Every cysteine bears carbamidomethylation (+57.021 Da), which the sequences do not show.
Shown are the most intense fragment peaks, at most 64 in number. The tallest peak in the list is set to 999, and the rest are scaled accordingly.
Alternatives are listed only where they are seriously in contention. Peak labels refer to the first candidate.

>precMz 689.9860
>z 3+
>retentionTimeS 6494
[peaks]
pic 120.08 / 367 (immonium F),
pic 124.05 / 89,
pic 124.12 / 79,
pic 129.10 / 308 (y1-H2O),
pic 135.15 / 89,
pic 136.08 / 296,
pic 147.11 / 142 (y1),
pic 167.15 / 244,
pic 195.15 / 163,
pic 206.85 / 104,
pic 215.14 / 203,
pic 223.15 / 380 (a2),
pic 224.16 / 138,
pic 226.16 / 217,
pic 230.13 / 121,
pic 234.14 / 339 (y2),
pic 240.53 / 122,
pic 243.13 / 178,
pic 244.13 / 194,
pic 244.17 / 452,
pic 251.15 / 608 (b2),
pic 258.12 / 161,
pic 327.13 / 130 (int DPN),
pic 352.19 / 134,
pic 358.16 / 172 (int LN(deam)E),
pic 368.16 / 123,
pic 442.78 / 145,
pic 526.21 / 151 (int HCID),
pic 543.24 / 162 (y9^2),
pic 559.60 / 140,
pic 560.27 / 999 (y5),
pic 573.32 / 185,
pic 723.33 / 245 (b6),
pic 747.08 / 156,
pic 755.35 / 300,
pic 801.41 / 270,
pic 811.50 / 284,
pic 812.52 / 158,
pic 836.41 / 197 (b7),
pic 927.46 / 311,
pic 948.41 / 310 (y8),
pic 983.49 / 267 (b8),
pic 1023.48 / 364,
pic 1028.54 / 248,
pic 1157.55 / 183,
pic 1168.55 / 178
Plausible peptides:
#1 HLN(deam)EIDLFHCIDPNDSK, 90%
PTMs: deamidation on N3
Bonds covered: 8 of 16
Protein's organism: Homo sapiens
Measured neutral mass: 2066.936 Da
Order not shown by the fragments: H1-L2, N3-D6, C10-D12, P13-D15

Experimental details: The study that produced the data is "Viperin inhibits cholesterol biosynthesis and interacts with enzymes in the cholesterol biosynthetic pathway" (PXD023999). Species sampled: Homo sapiens. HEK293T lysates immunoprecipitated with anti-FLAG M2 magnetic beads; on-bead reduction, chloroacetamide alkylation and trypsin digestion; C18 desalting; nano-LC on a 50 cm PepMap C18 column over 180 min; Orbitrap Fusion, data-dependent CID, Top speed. Recorded for this sample: strain: HEK293T; material: cells; genotype: 3x-FLAG empty vector; treatment: anti-FLAG pull-down; extract: anti-FLAG immunoprecipitation. Cleavage enzyme: trypsin. The mass spectrometer used was Orbitrap Fusion, with HCD as the fragmentation method.